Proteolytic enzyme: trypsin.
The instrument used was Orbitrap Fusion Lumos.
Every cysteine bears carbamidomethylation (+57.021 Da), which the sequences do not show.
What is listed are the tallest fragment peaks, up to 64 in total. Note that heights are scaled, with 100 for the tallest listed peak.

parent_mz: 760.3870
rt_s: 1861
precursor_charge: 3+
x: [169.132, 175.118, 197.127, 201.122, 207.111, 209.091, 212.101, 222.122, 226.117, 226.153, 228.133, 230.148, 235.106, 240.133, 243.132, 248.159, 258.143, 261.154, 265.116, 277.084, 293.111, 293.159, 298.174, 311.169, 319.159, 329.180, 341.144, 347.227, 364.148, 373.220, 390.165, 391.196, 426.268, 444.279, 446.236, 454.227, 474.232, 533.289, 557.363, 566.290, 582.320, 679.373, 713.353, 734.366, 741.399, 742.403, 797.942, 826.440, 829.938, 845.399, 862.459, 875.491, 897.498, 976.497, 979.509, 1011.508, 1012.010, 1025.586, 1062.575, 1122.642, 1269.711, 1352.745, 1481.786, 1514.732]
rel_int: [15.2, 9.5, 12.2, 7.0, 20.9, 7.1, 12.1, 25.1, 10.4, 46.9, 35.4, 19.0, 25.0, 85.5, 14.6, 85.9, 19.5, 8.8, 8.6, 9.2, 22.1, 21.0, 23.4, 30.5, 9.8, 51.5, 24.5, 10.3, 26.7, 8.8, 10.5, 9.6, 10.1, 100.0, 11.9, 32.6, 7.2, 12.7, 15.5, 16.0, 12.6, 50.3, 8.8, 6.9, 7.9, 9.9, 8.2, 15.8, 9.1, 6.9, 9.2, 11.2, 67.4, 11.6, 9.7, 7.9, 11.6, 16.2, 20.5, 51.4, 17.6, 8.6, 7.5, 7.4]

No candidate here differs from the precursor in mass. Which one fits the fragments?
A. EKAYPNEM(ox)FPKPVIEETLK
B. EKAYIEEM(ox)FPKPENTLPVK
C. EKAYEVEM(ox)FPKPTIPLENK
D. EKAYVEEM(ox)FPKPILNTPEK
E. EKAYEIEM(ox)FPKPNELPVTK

It is E, EKAYEIEM(ox)FPKPNELPVTK.

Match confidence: high, 99%
Assigned peaks: y4 444.279; y2 248.159; b2-18 240.133; y8 897.498; b3 329.180; y10 1122.642; PKPNEL internal 679.373; PK internal 226.153; PNEL internal 454.227; b3-18 311.169; AYE internal 364.148; AY internal 235.106; PNE internal 341.144; PVT internal 298.174; YE internal 293.111; AY-28 internal 207.111; b2 258.143; a2 230.148; y11 1269.711; y9 1025.586; PKPNE internal 566.290; y5 557.363; PV-28 internal 169.132; EI internal 243.132; PV internal 197.127; PN internal 212.101; y17^2 13C 1012.010; IEM(ox) internal 390.165; y3 347.227; y4-18 426.268; y17-64^2 979.509; EM(ox) internal 277.084; y14^2 829.938; FPK internal 373.220; YE-28 internal 265.116; y12-64 1352.745; y14-64^2 797.942; y17^2 1011.508; y13-64 1481.786; b4-18 474.232; VT internal 201.122; b7-18 845.399; b6 734.366